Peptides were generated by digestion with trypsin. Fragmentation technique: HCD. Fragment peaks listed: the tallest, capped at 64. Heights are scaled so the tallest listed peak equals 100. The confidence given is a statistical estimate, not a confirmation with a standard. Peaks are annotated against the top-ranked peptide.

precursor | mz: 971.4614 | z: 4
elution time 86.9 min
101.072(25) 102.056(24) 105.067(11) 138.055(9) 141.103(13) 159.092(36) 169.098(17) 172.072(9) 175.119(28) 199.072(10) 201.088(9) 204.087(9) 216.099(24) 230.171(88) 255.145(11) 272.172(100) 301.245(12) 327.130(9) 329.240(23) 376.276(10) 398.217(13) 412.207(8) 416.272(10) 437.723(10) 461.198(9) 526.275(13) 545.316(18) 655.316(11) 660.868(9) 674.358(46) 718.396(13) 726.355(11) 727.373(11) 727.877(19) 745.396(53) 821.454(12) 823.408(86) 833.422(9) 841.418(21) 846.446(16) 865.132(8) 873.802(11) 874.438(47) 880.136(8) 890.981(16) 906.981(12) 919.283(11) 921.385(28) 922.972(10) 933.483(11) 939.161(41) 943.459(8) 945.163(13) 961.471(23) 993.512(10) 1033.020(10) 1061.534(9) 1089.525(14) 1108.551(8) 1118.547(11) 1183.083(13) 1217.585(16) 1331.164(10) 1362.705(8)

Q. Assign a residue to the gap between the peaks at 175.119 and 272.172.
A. The gap comes to 97.053. The residue that fits is proline (P), residue mass 97.053.

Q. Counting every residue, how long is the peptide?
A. 31 amino acid residues.

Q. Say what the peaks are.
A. 175.119 (y(1)), 272.172 (y(2)), 921.385 (y(8)), 461.198 (y(8) 2+), 726.355 (y(18) 3+), 1183.083 (y(20) 2+), 329.240 (b(1)), 416.272 (b(2)), 545.316 (b(3)), 674.358 (b(4)), 745.396 (b(5)), 874.438 (b(6)), 961.471 (b(7)), 1089.525 (b(8)), 1217.585 (b(9)), 1118.547 (b(16) 2+), 255.145 (y(2)-NH3), 398.217 (y(4)-H3PO4), 526.275 (y(5)-H3PO4), 655.316 (y(6)-H3PO4), 823.408 (y(8)-H3PO4), 412.207 (y(8)-H3PO4 2+), 993.512 (y(10)-H3PO4), 943.459 (b(7)-H2O), 301.245 (a(1)), 846.446 (a(6)), 1061.534 (a(8)), 141.103 (int PA-CO), 169.098 (int PA), 172.072 (int NG), 201.088 (int EA), 216.099 (int SQ), 101.072 (Imm-Q), 102.056 (Imm-E), 159.092 (Imm-W), 230.171 (cleaved tag)

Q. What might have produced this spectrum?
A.
  (+229.16)-VSEEAESQQWDTSK(+229.16)GDQVSQNGLPAEQGS(+79.97)PR: very strong, 99%

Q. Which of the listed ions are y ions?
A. y1, y2, y8, y18 and y20.

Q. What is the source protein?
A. Spectrin beta chain, non-erythrocytic 1 (Sptbn1, Q62261), residues 2109 to 2139.

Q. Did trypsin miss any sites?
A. Uncut after K14; total 1.

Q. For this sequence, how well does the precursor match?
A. Referenced to the computed m/z of 971.4600, the error is +1.4 ppm.